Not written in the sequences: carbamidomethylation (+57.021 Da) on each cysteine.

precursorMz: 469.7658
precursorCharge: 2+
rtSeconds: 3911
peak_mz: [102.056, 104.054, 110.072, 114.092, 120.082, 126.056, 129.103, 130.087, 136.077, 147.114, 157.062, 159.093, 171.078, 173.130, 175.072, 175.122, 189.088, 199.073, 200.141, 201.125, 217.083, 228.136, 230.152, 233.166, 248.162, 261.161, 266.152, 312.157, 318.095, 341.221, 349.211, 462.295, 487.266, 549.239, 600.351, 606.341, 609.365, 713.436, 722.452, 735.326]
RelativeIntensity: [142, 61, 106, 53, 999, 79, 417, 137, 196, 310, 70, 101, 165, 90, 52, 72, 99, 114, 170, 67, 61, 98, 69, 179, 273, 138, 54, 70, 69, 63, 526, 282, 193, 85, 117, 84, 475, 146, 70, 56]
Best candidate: ESIFITTK
Posterior probability: 99%
Mods: none
Chemical formula: C43H71N9O14
Calculated monoisotopic mass: 937.5120 Da
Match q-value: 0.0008
Order not fixed by the main ion series: E1-S2
Fragment matches: 102.06 [a1], 120.08 [imm(F)], 129.10 [y1-H2O], 130.09 [y1-NH3], 147.11 [y1], 173.13 [int SI-CO], 189.09 [a2], 199.07 [b2-H2O], 201.13 [int SI], 217.08 [b2], 230.15 [y2-H2O], 233.17 [int IF-CO], 248.16 [y2], 261.16 [int IF], 312.16 [b3-H2O], 349.21 [y3], 462.30 [y4], 609.37 [y5], 722.45 [y6]

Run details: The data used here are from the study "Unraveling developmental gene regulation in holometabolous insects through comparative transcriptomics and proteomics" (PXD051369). Source species: Bombyx mori. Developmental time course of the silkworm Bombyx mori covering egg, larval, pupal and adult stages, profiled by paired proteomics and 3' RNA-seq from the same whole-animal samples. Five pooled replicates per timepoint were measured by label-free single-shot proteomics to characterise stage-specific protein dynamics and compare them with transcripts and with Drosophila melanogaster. Sample details: material: whole animal; time: egg, freshly laid (white); stage: egg. The digestion used trypsin. How were the spectra acquired? On Orbitrap Exploris 480, using HCD.